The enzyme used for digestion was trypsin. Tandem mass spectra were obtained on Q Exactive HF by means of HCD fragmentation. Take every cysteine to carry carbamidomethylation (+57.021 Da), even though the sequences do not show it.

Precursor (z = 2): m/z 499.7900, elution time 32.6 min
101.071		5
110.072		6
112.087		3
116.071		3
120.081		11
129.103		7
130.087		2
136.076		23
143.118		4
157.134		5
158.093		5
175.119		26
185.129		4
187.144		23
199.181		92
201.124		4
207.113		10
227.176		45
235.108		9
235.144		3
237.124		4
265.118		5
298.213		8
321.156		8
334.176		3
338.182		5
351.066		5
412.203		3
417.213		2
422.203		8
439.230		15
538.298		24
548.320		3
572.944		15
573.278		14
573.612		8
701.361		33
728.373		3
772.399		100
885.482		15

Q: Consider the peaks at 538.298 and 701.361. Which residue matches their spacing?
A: The match is tyrosine (Y): gap 163.063, residue mass 163.063.

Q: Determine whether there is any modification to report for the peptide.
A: No, none.

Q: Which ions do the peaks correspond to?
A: 175.119 = y1 +R, 338.182 = y2 +Y, 439.230 = y3 +T, 538.298 = y4 +V, 701.361 = y5 +Y, 772.399 = y6 +A, 885.482 = y7 +L, 227.176 = b2 +LL, 298.213 = b3 +A, 158.093 = y1-NH3, 321.156 = y2-NH3, 422.203 = y3-NH3, 199.181 = a2, 157.134 = internal LA-CO, 185.129 = internal LA, 201.124 = internal VT, 207.113 = internal AY-CO, 235.108 = internal AY, 237.124 = internal TY-CO, 265.118 = internal TY, 334.176 = internal AYV, 112.087 = imm(R-NH3), 136.076 = imm(Y)

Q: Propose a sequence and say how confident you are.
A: LLAYVTYR [99%]

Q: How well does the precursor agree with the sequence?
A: The deviation from the calculated m/z of 499.7871 is +5.8 ppm.